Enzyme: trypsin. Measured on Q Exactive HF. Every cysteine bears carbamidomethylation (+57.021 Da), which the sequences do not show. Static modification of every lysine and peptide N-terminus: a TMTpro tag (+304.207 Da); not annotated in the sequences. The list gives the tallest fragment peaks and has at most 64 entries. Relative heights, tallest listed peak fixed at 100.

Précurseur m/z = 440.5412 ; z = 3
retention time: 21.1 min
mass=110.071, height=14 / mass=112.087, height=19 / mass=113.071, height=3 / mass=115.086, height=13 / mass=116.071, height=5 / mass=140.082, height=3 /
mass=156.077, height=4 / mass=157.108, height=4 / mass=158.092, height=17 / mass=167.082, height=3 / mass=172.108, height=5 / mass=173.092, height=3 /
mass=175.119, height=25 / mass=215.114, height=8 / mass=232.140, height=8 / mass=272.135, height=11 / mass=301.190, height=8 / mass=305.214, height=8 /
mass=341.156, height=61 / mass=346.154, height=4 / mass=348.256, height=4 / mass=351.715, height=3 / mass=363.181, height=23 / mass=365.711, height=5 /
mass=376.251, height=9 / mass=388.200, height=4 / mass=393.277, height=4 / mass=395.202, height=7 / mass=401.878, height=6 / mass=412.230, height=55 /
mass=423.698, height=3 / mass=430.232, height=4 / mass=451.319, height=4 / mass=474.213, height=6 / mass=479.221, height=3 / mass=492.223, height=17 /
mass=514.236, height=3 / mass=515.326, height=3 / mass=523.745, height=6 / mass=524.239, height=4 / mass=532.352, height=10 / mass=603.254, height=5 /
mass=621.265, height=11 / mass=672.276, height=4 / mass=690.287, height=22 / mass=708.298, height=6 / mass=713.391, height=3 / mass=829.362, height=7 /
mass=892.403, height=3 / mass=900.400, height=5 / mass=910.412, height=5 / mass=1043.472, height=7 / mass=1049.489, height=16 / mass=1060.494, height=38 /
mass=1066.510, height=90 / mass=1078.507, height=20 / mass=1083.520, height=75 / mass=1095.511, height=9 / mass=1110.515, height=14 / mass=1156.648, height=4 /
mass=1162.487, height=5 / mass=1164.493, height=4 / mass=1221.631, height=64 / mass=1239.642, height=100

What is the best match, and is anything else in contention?
ARS(ph)EEMGR
How sure: near certain

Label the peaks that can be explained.
175.119,y1 +R
232.140,y2 +G
363.181,y3 +M
492.223,y4 +E
621.265,y5 +E
376.251,b1 +A
532.352,b2 +R
479.221,b5 2+ +S(ph)EE
157.108,y1-H2O
158.092,y1-NH3
215.114,y2-NH3
346.154,y3-NH3
474.213,y4-H2O
603.254,y5-H2O
690.287,y6-H3PO4
423.698,y7-H3PO4 2+
515.326,b2-NH3
301.190,b3-H3PO4 2+
365.711,b4-H3PO4 2+
430.232,b5-H3PO4 2+
348.256,a1
112.087,immonium R-NH3
305.214,cleaved tag

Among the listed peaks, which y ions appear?
y1, y2, y3, y4 and y5.

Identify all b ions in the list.
b1, b2 and b5.

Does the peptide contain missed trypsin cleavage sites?
Missed cleavage count: 1; located after R2.

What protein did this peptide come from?
Ubiquitin carboxyl-terminal hydrolase 8 (Usp8, D3ZN39), residues 602 to 609.